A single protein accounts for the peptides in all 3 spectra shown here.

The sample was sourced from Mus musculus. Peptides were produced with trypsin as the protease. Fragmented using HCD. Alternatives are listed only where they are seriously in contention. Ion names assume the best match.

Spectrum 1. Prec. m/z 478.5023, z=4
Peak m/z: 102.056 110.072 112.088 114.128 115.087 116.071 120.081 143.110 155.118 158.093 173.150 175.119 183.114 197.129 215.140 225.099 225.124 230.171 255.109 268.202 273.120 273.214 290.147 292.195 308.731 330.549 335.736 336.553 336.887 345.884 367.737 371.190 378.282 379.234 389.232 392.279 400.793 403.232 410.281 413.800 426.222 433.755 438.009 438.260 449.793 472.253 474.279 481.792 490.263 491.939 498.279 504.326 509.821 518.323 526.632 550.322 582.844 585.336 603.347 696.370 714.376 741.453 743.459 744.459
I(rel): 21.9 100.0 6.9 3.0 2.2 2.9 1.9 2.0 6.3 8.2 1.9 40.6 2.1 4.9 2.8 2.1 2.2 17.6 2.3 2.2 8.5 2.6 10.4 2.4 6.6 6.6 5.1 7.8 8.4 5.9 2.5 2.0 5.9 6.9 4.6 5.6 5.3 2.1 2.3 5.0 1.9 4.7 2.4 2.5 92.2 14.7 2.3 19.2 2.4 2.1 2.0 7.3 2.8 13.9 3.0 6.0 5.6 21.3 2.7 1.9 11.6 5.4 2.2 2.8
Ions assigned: 175.119 y1 | 290.147 y2 | 403.232 y3 | 367.737 b2 2+ | 481.792 b4 2+ | 550.322 b5 2+ | 158.093 y1-NH3 | 273.120 y2-NH3 | 472.253 y4-H3PO4 | 585.336 y5-H3PO4 | 714.376 y6-H3PO4 | 426.222 y7-H3PO4 2+ | 102.056 immonium E | 110.072 immonium H | 112.088 immonium R-NH3 | 230.171 cleaved tag
ID: (+229.16)-M(+15.99)K(+229.16)LDHELS(+79.97)LDR, 99%

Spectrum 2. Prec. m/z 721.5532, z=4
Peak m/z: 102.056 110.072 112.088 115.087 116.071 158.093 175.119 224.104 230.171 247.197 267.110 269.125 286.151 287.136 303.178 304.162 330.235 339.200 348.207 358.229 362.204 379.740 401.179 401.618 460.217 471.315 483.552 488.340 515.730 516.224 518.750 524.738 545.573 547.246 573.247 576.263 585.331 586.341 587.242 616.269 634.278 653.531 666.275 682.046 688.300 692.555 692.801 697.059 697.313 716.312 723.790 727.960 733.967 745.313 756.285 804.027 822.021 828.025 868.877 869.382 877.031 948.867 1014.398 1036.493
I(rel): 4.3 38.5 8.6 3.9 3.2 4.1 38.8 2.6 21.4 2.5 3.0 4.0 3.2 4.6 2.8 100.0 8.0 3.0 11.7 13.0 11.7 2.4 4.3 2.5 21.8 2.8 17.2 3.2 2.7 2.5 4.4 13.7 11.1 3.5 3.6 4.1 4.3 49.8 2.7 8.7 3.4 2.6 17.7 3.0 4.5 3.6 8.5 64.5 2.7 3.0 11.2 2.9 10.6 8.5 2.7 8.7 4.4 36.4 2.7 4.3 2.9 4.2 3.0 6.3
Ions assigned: 175.119 y1 | 304.162 y2 | 547.246 y4 | 634.278 y5 | 460.217 y7 2+ | 524.738 y8 2+ | 483.552 y11 3+ | 545.573 y13 3+ | 358.229 b1 | 471.315 b2 | 586.341 b3 | 362.204 b4 2+ | 158.093 y1-NH3 | 286.151 y2-H2O | 287.136 y2-NH3 | 401.179 y3-H2O | 616.269 y5-H2O | 515.730 y8-H2O 2+ | 516.224 y8-NH3 2+ | 573.247 y9-H2O 2+ | 716.312 y11-NH3 2+ | 1036.493 b7-H3PO4 | 518.750 b7-H3PO4 2+ | 576.263 b8-H3PO4 2+ | 869.382 b13-H3PO4 2+ | 330.235 a1 | 697.059 parent-H3PO4 4+ | 267.110 int HE | 102.056 immonium E | 110.072 immonium H | 112.088 immonium R-NH3 | 230.171 cleaved tag | 697.313 parent-H3PO4 4+ isotope
ID: (+229.16)-QLDHES(+79.97)DDADREDEERSQDER, 99%

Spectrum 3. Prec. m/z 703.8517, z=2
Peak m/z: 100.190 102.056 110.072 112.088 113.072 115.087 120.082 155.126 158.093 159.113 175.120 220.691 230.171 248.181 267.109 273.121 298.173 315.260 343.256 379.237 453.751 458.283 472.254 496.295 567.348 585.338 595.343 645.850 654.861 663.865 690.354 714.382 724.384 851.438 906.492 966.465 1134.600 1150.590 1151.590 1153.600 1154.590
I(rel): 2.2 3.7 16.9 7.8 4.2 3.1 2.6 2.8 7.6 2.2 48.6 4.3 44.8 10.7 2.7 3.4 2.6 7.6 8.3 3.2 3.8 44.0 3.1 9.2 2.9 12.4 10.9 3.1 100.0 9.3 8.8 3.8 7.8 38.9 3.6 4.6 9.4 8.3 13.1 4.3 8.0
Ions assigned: 175.120 y1 | 343.256 b1 | 458.283 b2 | 595.343 b3 | 724.384 b4 | 158.093 y1-NH3 | 273.121 y2-NH3 | 472.254 y4-H3PO4 | 585.338 y5-H3PO4 | 714.382 y6-H3PO4 | 851.438 y7-H3PO4 | 966.465 y8-H3PO4 | 906.492 b6-H3PO4 | 453.751 b6-H3PO4 2+ | 1134.600 b8-H3PO4 | 315.260 a1 | 567.348 a3 | 654.861 parent-H3PO4 2+ | 267.109 int HE | 102.056 immonium E | 110.072 immonium H | 112.088 immonium R-NH3 | 230.171 cleaved tag
ID: (+229.16)-LDHELS(+79.97)LDR, 99%

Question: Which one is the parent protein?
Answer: DmX-like protein 2 (Dmxl2, Q8BPN8).